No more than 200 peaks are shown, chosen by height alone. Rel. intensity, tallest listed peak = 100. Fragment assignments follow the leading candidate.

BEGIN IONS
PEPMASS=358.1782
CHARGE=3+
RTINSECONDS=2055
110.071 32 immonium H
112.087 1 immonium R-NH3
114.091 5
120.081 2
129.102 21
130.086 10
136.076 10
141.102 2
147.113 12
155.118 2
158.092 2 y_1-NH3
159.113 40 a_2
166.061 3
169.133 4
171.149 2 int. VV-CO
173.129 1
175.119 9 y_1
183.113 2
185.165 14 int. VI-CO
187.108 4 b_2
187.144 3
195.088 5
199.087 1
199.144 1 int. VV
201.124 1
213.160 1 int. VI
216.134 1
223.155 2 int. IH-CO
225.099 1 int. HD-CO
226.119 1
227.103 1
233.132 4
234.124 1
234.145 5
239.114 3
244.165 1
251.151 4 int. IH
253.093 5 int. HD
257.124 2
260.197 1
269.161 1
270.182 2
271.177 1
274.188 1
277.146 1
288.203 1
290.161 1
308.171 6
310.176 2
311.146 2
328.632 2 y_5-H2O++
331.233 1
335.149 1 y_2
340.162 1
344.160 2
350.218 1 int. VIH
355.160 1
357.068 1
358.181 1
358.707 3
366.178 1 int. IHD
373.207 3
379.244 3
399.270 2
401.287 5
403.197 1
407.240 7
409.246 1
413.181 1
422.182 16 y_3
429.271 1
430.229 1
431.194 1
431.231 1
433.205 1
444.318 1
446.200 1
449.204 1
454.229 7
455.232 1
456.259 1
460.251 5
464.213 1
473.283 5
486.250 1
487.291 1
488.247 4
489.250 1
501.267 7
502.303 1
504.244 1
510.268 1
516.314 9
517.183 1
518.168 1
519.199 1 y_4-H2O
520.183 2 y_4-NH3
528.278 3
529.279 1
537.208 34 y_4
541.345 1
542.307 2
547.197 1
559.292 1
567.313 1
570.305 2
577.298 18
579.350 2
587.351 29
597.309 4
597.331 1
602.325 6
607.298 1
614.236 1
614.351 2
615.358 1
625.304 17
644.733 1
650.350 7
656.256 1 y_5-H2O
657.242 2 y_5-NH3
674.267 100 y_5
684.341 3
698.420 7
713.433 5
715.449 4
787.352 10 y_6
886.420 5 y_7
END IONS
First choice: SVVIHDSC(+57.02)R, confident, 99%
Elemental formula: C43H73N15O15S
Mass error: -0.3 ppm
Backbone bonds with an ion: 7 of 8
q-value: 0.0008
Measured neutral mass: 1071.513 Da
Order not shown by the fragments: S1-V2

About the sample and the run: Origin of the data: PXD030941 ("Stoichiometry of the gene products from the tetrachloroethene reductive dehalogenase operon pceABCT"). Sonication lysis, ultracentrifugation into soluble and membrane fractions, RapiGest, reduction/alkylation, Trypsin/LysC digestion, C18 stage tip; nanoLC C18 150 min gradient on Orbitrap Exploris 480, DDA top10 HCD. Peptides were generated by digestion with trypsin. For these measurements the instrument was Orbitrap Exploris 480.